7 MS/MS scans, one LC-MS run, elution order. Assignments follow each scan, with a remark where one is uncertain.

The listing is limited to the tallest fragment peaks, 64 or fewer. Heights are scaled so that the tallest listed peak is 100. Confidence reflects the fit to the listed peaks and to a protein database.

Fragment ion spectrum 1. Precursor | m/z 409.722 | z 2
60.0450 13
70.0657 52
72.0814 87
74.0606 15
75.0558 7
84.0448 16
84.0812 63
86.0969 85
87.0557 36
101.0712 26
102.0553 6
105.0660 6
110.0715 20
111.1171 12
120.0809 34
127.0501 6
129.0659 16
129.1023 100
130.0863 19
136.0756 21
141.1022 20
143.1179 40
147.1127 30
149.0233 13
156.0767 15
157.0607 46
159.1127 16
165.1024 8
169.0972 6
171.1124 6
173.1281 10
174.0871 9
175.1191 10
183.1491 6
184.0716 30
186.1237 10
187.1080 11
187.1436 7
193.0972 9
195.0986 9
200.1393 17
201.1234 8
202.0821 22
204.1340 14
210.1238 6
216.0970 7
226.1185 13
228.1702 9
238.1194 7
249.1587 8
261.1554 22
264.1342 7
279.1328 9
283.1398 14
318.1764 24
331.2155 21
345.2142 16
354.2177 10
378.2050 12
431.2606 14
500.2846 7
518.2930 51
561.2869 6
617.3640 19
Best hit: [Carbamidomethyl]-GSVSLGNK
P(correct): 70%
Other contenders: n/a
Explained peaks:
60.0450 → immonium S
72.0814 → immonium V
84.0812 → immonium K-17
86.0969 → immonium L/I
87.0557 → a1
129.1023 → y1-18
130.0863 → y1-17
147.1127 → y1
174.0871 → a2
184.0716 → b2-18
202.0821 → b2
261.1554 → y2
283.1398 → b3-18
318.1764 → y3
431.2606 → y4
500.2846 → y5-18
518.2930 → y5
617.3640 → y6

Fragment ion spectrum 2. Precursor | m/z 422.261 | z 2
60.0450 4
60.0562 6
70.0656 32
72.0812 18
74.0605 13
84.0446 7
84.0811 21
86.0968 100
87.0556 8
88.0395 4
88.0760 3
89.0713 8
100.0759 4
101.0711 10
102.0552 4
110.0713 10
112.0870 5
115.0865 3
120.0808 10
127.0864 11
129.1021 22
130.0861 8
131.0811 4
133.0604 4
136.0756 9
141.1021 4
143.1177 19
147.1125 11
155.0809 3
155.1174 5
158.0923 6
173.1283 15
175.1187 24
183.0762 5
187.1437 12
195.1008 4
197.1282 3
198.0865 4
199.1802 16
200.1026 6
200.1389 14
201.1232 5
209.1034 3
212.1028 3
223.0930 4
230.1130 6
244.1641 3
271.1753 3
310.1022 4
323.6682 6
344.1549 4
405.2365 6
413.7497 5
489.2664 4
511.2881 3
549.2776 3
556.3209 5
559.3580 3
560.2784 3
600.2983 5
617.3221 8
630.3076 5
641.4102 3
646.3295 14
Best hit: [Carbamidomethyl]-RAASLLR
P(correct): 25%
Other contenders: n/a
Explained peaks:
60.0450 → immonium S
86.0968 → immonium L/I
112.0870 → immonium R-17
158.0923 → y1-17
175.1187 → y1
212.1028 → AAS-18 internal
230.1130 → AAS internal
271.1753 → y2-17
413.7497 → p-17^2
556.3209 → b5
559.3580 → y5

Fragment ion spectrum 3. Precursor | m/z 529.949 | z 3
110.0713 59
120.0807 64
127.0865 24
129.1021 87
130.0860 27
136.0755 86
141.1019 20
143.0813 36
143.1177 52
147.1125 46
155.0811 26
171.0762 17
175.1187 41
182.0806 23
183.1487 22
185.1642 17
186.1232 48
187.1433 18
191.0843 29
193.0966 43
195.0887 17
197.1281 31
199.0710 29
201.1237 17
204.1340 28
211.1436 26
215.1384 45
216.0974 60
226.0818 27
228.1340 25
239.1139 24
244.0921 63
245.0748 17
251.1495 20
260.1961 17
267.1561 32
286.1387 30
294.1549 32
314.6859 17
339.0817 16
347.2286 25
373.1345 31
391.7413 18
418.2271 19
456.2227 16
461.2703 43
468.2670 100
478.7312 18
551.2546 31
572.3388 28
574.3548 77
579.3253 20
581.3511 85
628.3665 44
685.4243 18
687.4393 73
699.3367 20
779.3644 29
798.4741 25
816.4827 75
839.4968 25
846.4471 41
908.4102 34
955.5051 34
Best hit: VH[Carbamidomethyl]QEIDEVIGHVR
P(correct): 35%
Other contenders: [Carbamidomethyl]-VHQEIDEVIGHVR (prob. 30%)
Explained peaks for the first candidate:
110.0713 → immonium H
175.1187 → y1
294.1549 → b2
468.2670 → y4
551.2546 → b4
581.3511 → y5
779.3644 → b6
908.4102 → b7

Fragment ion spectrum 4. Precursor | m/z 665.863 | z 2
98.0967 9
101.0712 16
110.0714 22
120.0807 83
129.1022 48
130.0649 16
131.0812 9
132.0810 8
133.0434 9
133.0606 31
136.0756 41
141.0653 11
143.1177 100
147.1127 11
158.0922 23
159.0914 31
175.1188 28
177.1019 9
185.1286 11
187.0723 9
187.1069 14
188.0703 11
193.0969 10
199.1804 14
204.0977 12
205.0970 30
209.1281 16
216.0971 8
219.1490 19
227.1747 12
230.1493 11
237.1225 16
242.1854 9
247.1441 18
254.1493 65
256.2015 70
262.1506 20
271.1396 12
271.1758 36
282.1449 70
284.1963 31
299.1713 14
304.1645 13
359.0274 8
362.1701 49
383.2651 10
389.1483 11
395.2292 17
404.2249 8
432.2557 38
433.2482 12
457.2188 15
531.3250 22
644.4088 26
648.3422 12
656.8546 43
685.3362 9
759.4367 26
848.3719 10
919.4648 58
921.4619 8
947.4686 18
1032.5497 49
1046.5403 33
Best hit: [Carbamidomethyl]-QLLC[Carbamidomethyl]DLVGISR
P(correct): 30%
Other contenders: n/a
Explained peaks:
101.0712 → immonium Q
133.0434 → immonium C(cam)
158.0922 → a1
175.1188 → y1
262.1506 → y2
271.1758 → a2
282.1449 → b2-17
299.1713 → b2
383.2651 → LVGI internal
389.1483 → LC[Carbamidomethyl]D internal
395.2292 → b3-17
432.2557 → y4
531.3250 → y5
644.4088 → y6
656.8546 → p-18^2
759.4367 → y7
919.4648 → y8
1032.5497 → y9

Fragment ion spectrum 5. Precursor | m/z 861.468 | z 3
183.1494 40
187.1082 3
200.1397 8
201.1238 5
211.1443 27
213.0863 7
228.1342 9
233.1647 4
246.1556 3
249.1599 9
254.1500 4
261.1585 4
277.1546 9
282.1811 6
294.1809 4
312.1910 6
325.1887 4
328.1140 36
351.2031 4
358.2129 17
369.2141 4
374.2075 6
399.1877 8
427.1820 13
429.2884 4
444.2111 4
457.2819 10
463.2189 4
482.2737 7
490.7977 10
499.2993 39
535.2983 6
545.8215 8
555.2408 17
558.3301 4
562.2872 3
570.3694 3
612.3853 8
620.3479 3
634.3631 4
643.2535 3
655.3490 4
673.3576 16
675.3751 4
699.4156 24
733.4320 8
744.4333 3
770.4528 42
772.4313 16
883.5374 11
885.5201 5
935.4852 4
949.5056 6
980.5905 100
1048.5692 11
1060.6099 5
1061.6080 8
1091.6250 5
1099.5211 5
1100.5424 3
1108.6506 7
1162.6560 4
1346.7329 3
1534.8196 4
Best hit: IYPIFVTDVPDDVQPIASLPGVAR
P(correct): 99%
Other contenders: n/a
Modified residues: none | Intensity explained: 83% | Backbone bonds with an ion: 14 of 23
Explained peaks:
183.1494 → PI-28 internal
200.1397 → VQ-28 internal
201.1238 → VT internal
211.1443 → PI internal
213.0863 → PD internal
228.1342 → VQ internal
233.1647 → IF-28 internal
246.1556 → y2
249.1599 → a2
254.1500 → PGV internal
261.1585 → IF internal
277.1546 → b2
282.1811 → PIA internal
325.1887 → VQP internal
328.1140 → PDD internal
358.2129 → PIF internal
369.2141 → PIAS internal
374.2075 → b3
427.1820 → DVPD internal
457.2819 → PIFV internal
463.2189 → FVTD internal
482.2737 → y5-17
490.7977 → y10^2
499.2993 → y5
545.8215 → y11-18^2
555.2408 → PDDVQ internal
558.3301 → PIFVT internal
612.3853 → y6
634.3631 → b5
673.3576 → PIFVTD internal
699.4156 → y7
733.4320 → b6
770.4528 → y8
883.5374 → y9
949.5056 → b8
980.5905 → y10
1048.5692 → b9
1091.6250 → y11-17
1108.6506 → y11
1534.8196 → y15

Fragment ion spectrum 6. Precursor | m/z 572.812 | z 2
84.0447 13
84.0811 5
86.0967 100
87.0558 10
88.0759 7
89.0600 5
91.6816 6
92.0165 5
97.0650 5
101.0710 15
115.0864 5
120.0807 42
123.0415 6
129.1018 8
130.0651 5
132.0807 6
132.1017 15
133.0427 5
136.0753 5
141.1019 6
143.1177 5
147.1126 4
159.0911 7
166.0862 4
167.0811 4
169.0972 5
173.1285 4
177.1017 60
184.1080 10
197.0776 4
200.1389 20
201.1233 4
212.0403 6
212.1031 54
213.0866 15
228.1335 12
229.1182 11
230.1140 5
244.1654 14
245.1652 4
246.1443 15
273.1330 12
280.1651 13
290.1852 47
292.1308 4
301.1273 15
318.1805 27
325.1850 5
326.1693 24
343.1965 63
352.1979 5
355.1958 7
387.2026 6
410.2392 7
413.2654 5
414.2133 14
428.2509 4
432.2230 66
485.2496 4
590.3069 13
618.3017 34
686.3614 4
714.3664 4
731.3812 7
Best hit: [Carbamidomethyl]-FLNWIAPNL
P(correct): 70%
Other contenders: n/a
Explained peaks:
86.0967 → immonium L/I
87.0558 → immonium N
120.0807 → immonium F
132.1017 → y1
141.1019 → AP-28 internal
159.0911 → immonium W
169.0972 → AP internal
177.1017 → a1
184.1080 → PN-28 internal
212.1031 → PN internal
228.1335 → y2-18
229.1182 → y2-17
246.1443 → y2
273.1330 → NW-28 internal
290.1852 → a2
301.1273 → NW internal
318.1805 → b2
325.1850 → y3-18
326.1693 → y3-17
343.1965 → y3
414.2133 → b3-18
432.2230 → b3
485.2496 → NWIA internal
590.3069 → a4
618.3017 → b4
731.3812 → b5

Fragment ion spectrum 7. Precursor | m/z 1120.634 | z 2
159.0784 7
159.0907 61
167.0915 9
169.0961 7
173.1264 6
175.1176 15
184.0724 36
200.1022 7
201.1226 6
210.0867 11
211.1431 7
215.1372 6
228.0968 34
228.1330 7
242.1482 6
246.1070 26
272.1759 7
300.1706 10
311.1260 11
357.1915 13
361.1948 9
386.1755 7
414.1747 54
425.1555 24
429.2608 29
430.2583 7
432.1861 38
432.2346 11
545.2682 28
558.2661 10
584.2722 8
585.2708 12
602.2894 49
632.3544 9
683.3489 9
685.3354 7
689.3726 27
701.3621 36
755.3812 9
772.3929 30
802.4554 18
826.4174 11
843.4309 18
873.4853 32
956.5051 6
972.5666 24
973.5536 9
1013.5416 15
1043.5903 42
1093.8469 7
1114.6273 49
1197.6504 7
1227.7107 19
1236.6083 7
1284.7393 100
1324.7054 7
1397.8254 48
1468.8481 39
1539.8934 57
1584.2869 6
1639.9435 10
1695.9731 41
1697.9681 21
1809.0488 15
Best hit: [Carbamidomethyl]-STWLGVAALGLAAVALGTVAWR
P(correct): 70%
Other contenders: n/a
Explained peaks:
159.0907 → immonium W
173.1264 → TV-28 internal
175.1176 → y1
201.1226 → TV internal
228.0968 → b2-18
228.1330 → GVA internal
242.1482 → VAA internal
246.1070 → b2
272.1759 → WL-28 internal
300.1706 → WL internal
357.1915 → WLG internal
361.1948 → y2
414.1747 → b3-18
432.1861 → b3
432.2346 → y3
545.2682 → b4
584.2722 → b5-18
602.2894 → b5
632.3544 → y5
683.3489 → b6-18
689.3726 → y6
701.3621 → b6
772.3929 → b7
802.4554 → y7
843.4309 → b8
873.4853 → y8
956.5051 → b9
972.5666 → y9
1013.5416 → b10
1043.5903 → y10
1114.6273 → y11
1197.6504 → b12
1227.7107 → y12
1284.7393 → y13
1397.8254 → y14
1468.8481 → y15
1539.8934 → y16
1695.9731 → y18
1809.0488 → b19

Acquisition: Recorded for this sample: material: liver. Proteins were proteolysed with trypsin. Fragmentation: HCD.